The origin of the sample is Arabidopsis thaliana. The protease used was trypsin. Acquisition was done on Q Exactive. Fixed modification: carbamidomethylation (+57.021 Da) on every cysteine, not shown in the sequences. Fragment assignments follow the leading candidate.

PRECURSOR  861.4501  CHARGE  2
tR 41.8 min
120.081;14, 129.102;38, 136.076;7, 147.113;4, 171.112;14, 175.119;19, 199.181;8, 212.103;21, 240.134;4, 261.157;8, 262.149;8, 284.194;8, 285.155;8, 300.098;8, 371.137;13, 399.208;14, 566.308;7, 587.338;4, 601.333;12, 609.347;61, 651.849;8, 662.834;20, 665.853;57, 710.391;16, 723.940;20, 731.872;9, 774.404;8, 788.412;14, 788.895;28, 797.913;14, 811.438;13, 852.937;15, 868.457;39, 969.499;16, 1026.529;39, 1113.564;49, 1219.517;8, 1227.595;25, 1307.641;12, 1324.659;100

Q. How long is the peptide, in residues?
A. A total of 17 residues.

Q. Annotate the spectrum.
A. 171.112 -> b2 | 175.119 -> y1 | 212.103 -> int(NP) | 262.149 -> y2 | 284.194 -> b3 | 285.155 -> int(GLN) | 399.208 -> y3 | 662.834 -> y13 2+ | 710.391 -> y6 | 774.404 -> b16 2+ | 811.438 -> y7 | 852.937 -> precursor-NH3 2+ | 868.457 -> y8 | 969.499 -> y9 | 1026.529 -> y10 | 1113.564 -> b12 | 1227.595 -> y12 | 1307.641 -> y13-NH3 | 1324.659 -> y13

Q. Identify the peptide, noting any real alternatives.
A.
1) LGLNPNSGTGTTPLHSR (high)

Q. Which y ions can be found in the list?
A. y1, y2, y3, y6, y7, y8, y9, y10, y12 and y13.

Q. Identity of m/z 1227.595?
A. The ion at m/z 1227.595 is y12, corresponding to the last 12 residues (NSGTGTTPLHSR), charge 1+.

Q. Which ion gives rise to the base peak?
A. The peak at m/z 1324.659 belongs to y13, i.e. the last 13 residues (PNSGTGTTPLHSR), charge 1+.